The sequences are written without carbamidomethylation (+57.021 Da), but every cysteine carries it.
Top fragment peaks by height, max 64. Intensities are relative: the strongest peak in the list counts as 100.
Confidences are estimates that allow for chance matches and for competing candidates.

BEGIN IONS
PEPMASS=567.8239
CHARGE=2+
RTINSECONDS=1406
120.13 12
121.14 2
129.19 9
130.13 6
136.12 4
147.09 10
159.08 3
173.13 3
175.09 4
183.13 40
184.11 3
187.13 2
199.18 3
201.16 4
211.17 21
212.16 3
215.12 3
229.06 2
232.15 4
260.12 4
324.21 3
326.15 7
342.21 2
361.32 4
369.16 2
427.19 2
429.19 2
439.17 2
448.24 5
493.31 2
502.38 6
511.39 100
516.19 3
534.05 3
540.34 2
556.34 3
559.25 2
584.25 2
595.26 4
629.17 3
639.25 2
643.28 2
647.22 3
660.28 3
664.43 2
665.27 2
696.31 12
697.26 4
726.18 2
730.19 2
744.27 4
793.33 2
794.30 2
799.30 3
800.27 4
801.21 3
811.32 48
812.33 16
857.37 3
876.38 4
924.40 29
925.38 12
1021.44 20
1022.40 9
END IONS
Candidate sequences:
#1 IPIDTFSTIK (99%)
PTMs: none; Formula: C53H87N11O16; Theoretical neutral mass: 1133.6332 Da; Precursor error: +0.0 ppm; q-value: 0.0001; Measured neutral mass: 1133.633 Da; Residues the ladder does not order: S7-T8
Interpreted peaks: 511.39 [y9^2], 811.32 [y7], 183.13 [a2], 924.40 [y8], 211.17 [b2], 1021.44 [y9], 812.33 [y7 iso1], 696.31 [y6], 925.38 [y8 iso1], 120.13 [immonium F], 147.09 [y1], 1022.40 [y9 iso1], 448.24 [y4], 595.26 [y5], 697.26 [y6 iso1], 260.12 [y2], 857.37 [b8-H2O], 324.21 [b3], 794.30 [y7-NH3], 793.33 [y7-H2O], 439.17 [b4], 540.34 [b5]

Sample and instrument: Species listed for the study: Drosophila melanogaster and Homo sapiens. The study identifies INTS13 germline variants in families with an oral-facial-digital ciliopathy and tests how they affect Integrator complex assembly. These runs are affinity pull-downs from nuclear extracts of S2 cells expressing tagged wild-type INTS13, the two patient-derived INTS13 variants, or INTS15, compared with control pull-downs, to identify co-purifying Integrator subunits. Sample details: strain: S2. Digested with trypsin. The experiment used Orbitrap Fusion as its mass spectrometer. Fragment masses are of low resolution, good to about 0.5 m/z.